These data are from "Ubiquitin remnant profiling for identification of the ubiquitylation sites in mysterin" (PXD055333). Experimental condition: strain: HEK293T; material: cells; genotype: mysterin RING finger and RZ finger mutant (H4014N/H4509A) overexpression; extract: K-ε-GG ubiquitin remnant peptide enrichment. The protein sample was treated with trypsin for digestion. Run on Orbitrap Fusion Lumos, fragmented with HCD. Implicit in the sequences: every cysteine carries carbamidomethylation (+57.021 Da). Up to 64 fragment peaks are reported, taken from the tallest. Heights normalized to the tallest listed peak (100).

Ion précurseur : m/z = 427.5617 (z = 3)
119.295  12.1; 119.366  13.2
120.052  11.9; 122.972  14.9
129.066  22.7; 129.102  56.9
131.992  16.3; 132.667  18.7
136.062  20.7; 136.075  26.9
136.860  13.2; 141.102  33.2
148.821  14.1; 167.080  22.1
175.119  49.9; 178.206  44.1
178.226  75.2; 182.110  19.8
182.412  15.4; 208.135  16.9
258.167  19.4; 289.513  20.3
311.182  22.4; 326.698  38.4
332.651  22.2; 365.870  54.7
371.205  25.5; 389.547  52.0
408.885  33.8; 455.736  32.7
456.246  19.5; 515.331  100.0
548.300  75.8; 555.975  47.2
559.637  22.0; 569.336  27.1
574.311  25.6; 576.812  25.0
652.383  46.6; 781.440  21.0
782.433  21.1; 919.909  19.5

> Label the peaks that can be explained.
175.119 = y1, 515.331 = y5, 258.167 = y5^2, 652.383 = y6, 326.698 = y6^2, 781.440 = y7, 455.736 = y8^2, 576.812 = y9^2, 129.066 = b2, 371.205 = b3

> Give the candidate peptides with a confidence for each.
GAK[GG]EEHGGLIR
Confidence: 99%